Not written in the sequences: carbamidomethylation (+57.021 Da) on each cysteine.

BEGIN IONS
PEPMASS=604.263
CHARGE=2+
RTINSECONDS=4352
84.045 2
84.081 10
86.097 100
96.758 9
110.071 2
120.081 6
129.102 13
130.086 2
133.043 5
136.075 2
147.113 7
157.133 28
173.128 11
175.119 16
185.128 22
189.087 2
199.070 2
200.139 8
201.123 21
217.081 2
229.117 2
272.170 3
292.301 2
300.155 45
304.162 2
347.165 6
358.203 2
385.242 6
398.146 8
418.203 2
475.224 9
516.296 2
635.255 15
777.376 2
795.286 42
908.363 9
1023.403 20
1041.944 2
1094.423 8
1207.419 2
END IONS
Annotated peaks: 175.119 [y1 +R], 347.165 [y3 +GD], 418.203 [y4 +A], 475.224 [y5 +G], 635.255 [y6 +C], 795.286 [y7 +C], 398.146 [y7++], 908.363 [y8 +I], 1023.403 [y9 +D], 1094.423 [y10 +A], 185.128 [b2 +IA], 300.155 [b3 +D], 157.133 [a2], 201.123 [int. DI-CO], 229.117 [int. DI], 86.097 [imm(L/I)], 133.043 [imm(C(cam))]
Best hit: IADICCGAGDR 99%
Calculated monoisotopic mass: 1206.5121 Da; Bond coverage: 9 of 10; Observed mass: 1206.511 Da; Order taken from the database: G9-D10

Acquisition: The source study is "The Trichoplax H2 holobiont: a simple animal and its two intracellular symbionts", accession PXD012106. Sampled organism(s): Trichoplax sp. H2. Sample conditions: material: whole animals. Proteins were subjected to digestion with trypsin. Fragmentation: HCD; instrument: Q Exactive.